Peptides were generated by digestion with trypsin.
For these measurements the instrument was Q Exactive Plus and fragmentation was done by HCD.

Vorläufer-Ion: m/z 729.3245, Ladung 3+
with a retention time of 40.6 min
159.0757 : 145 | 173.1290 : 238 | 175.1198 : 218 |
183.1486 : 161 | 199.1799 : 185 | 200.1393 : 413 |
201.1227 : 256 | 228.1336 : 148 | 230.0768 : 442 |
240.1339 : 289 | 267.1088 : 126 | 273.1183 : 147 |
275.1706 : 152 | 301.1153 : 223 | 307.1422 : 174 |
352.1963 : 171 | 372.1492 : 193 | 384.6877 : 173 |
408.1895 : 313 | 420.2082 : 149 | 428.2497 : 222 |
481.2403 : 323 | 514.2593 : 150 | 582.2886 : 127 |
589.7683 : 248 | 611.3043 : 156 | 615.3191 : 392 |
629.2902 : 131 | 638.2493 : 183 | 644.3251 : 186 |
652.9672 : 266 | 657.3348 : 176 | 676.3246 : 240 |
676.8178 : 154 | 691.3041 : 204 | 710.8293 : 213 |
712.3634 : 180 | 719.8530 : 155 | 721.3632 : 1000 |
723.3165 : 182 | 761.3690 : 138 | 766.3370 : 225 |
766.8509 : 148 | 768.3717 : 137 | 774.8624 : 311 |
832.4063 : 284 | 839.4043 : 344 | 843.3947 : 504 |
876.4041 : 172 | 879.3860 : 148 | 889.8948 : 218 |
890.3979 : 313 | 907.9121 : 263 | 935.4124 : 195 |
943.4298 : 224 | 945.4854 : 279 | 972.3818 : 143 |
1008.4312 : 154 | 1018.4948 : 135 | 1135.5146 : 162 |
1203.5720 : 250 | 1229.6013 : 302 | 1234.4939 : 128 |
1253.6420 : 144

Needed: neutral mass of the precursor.
From (m/z − 1.00728) × 3 we get 2184.952 Da.

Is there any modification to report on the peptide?
Modified: yes (carbamidomethylation on C11 and carbamidomethylation on C18).

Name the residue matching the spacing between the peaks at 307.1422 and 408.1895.
Here the gap is 101.0473, a match for threonine (T) with its residue mass of 101.0477.

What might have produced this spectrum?
GGDAAEHQLEC[Carbamidomethyl]PLREDTC[Carbamidomethyl]K
Estimated confidence: 99%

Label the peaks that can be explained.
  307.14 y2+ +C[Carbamidomethyl]K
  408.19 y3+ +T
  1018.49 y8+
  589.77 y9++ +C[Carbamidomethyl]
  710.83 y11++ +LE
  774.86 y12++ +Q
  843.39 y13++ +H
  907.91 y14++ +E
  943.43 y15++ +A
  652.97 y16+++ +A
  691.30 y17+++ +D
  230.08 b3+ +GGD
  301.12 b4+ +A
  372.15 b5+ +A
  638.25 b7+ +EH
  879.39 b9+ +QL
  1008.43 b10+ +E
  889.89 b16++
  766.34 y12-NH3++
  273.12 a4+
  723.32 parent-H2O+++
  514.26 LRED internal
  712.36 PLREDT internal
  890.40 b16++ 13C